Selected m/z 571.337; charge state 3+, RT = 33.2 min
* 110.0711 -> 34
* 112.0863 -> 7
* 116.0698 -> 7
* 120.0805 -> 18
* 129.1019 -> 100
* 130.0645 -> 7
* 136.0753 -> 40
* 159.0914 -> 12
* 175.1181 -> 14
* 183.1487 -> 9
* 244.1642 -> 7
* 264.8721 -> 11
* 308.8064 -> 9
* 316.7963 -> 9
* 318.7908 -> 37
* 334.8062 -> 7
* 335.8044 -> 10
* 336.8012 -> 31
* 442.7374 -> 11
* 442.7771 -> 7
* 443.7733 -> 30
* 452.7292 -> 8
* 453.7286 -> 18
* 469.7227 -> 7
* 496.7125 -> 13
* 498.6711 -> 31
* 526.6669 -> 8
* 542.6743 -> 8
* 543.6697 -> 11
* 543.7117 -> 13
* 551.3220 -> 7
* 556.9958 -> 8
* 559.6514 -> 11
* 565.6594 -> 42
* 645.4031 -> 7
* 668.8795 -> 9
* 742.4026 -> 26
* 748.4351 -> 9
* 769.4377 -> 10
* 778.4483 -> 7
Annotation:
| m/z | ion |
|---|---|
| 112.0863 | R-NH3 immonium |
| 175.1181 | y_1+ |
| 565.6594 | prec-NH3+++ |
| 645.4031 | y_6+ |
| 668.8795 | b_12-NH3++ |
| 748.4351 | y_13-NH3++ |
| 769.4377 | b_14++ |
Sequence: AQREAIRELTGKLAR, 60%

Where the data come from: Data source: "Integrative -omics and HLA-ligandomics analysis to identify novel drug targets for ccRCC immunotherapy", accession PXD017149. The origin of the sample is Homo sapiens. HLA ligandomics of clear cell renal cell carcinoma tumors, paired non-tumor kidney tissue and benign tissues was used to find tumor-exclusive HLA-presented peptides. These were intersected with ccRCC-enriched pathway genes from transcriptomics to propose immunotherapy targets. The sample: material: tumor tissue; clinical group: clear cell renal cell carcinoma; extract: HLA class II peptides (Tü39 and L243 immunoprecipitation). Peptides analyzed as is, no protease digest. The instrument in this experiment was LTQ Orbitrap; ions were fragmented by HCD.